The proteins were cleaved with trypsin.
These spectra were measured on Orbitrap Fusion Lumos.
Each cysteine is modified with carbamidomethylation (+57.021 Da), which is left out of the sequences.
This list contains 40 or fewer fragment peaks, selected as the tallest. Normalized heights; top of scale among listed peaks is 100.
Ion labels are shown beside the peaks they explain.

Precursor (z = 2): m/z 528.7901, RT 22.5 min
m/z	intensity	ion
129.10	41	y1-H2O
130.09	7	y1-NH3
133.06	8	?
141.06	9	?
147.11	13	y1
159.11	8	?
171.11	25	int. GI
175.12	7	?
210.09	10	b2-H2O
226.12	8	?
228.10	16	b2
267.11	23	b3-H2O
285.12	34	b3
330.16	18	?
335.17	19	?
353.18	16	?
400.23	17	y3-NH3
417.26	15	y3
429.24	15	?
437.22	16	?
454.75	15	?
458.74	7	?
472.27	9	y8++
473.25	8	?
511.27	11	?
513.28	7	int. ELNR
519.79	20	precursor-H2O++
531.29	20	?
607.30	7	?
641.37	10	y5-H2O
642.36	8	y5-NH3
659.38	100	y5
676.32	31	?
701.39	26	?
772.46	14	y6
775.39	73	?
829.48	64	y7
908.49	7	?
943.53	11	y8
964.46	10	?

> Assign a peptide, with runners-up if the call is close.
  [Acetyl]-ANGIELNRK [probable]

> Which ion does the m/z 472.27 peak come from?
The ion at m/z 472.27 is y8++, corresponding to the last 8 residues (NGIELNRK), charge 2+.